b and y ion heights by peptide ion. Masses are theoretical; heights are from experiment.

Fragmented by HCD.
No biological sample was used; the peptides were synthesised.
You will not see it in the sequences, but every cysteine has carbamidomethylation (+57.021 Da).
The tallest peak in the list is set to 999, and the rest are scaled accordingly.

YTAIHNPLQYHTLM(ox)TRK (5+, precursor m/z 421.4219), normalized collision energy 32
147.113 999 y1
265.118 275 b2
303.214 75 y2
332.694 118 y5++
383.218 188 y6++
404.262 158 y3
436.236 724 y10+++
451.747 467 y7++
468.587 333 y11+++
518.268 95 b13+++
533.279 675 y8++
551.297 404 y4
552.288 408 y13+++
589.982 173 y14+++
597.308 502 y9++
653.850 347 y10++
664.381 435 y5
702.377 478 y11++
759.398 321 y12++
765.429 539 y6
884.470 72 y14++
902.488 270 y7
1065.551 138 y8

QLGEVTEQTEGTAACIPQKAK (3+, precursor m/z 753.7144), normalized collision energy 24
147.113 50 y1
218.150 34 y2
242.150 196 b2
286.182 21 y5++
299.171 16 b3
346.245 16 y3
422.739 18 y7++
428.214 55 b4
458.258 30 y8++
493.776 19 y9++
527.282 50 b5
544.300 16 y10++
571.356 239 y5
572.811 51 y11++
637.332 37 y12++
684.440 32 y6
687.856 108 y13++
751.885 184 y14++
757.373 17 b7
816.406 306 y15++
844.471 95 y7
866.930 999 y16++
915.508 104 y8
916.465 568 y17++
980.986 61 y18++
986.545 61 y9
1009.497 678 y19++
1057.015 22 b20++
1066.039 55 y20++
1144.614 48 y11
1273.657 26 y12
1344.628 14 b13
1502.763 13 y14

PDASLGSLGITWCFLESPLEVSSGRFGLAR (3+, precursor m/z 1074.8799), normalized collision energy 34
175.119 364 y1
213.087 882 b2
246.156 33 y2
284.124 626 b3
371.156 485 b4
416.262 56 y4
484.240 93 b5
525.296 101 y10++
541.262 102 b6
563.330 100 y5
589.817 55 y11++
628.294 68 b7
694.886 169 y13++
738.402 465 y14++
741.378 45 b8
798.399 79 b9
802.923 62 y15++
859.465 111 y16++
911.483 46 b10
932.999 179 y17++
950.517 57 y9
1013.015 262 y18++
1049.585 115 y10
1106.054 385 y19++
1156.578 797 y20++
1213.120 207 y21++
1241.631 999 y22++
1298.173 454 y23++
1341.689 392 y24++
1370.200 957 y25++
1388.765 97 y13
1470.258 170 y27++
1475.797 96 y14
1505.776 152 y28++
1563.290 116 y29++

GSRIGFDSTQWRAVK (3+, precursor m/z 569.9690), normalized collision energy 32
147.113 815 y1
246.181 223 y2
301.162 177 b3
330.203 76 y5++
367.185 145 b7++
394.232 70 y6++
473.319 159 y4
488.272 338 y8++
525.254 169 b10++
618.336 216 b6
619.320 87 y10++
647.831 111 y11++
659.399 740 y5
696.344 369 b12++
704.373 95 y12++
731.863 553 b13++
733.363 999 b7
781.397 578 b14++
787.457 539 y6
820.395 284 b8
888.505 197 y7
921.442 154 b9
1049.501 85 b10

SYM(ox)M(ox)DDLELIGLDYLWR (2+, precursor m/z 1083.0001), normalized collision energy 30
175.119 100 y1
251.103 28 b2
361.198 120 y2
398.138 35 b3
474.282 83 y3
637.346 219 y4
660.200 25 b5
752.373 225 y5
775.227 30 b6
865.457 85 y6
922.478 999 y7
1017.354 31 b8
1035.562 352 y8
1130.438 82 b9
1148.646 356 y9
1277.689 234 y10
1390.773 87 y11
1505.800 73 y12
1620.827 34 y13

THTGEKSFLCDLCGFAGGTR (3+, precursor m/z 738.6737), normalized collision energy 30
175.119 115 y1
239.114 933 b2
333.188 31 y3
340.162 153 b3
390.210 265 y4
397.183 22 b4
413.187 72 y8++
461.247 323 y5
501.256 26 b9++
526.226 86 b5
581.271 26 b10++
608.315 187 y6
638.785 214 b11++
654.321 72 b6
665.337 899 y7
695.327 62 b12++
825.367 999 y8
844.898 66 y15++
888.421 32 b8
937.930 99 y17++
938.451 391 y9
988.454 298 y18++
1001.505 98 b9
1053.478 285 y10
1213.509 277 y11
1276.563 65 b11
1326.593 97 y12
1389.647 24 b12
1473.661 23 y13
1560.693 61 y14

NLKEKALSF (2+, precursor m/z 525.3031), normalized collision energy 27
166.086 525 y1
228.134 334 b2
253.118 854 y2
356.229 35 b3
366.202 37 y3
399.248 96 b7++
411.740 406 y7++
437.239 25 y4
442.764 247 b8++
468.282 289 y8++
485.272 87 b4
565.334 93 y5
613.367 74 b5
684.404 120 b6
694.377 441 y6
797.488 411 b7
822.472 999 y7
935.556 28 y8

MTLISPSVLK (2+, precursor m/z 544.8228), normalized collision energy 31
147.113 40 y1
233.095 351 b2
260.197 70 y2
346.180 143 b3
359.265 29 y3
428.779 17 y8++
446.297 27 y4
459.264 20 b4
479.303 5 y9++
543.350 341 y5
546.296 6 b5
630.382 999 y6
743.466 807 y7
856.550 786 y8
957.598 322 y9

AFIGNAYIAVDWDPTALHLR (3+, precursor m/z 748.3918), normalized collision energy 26
175.119 67 y1
219.113 663 b2
288.203 29 y2
332.197 138 b3
389.218 59 b4
404.245 356 y7++
425.262 103 y3
461.759 30 y8++
503.261 32 b5
538.346 94 y4
554.799 94 y9++
574.298 83 b6
609.383 71 y5
612.312 111 y10++
661.846 98 y11++
697.365 422 y12++
710.431 67 y6
737.362 36 b7
753.907 279 y13++
807.484 750 y7
835.438 444 y14++
850.446 104 b8
870.957 180 y15++
921.483 68 b9
922.510 256 y8
927.979 201 y16++
956.489 999 y17++
1013.031 557 y18++
1108.590 127 y9
1135.578 66 b11
1223.617 228 y10
1322.685 113 y11
1393.722 107 y12
1506.806 25 y13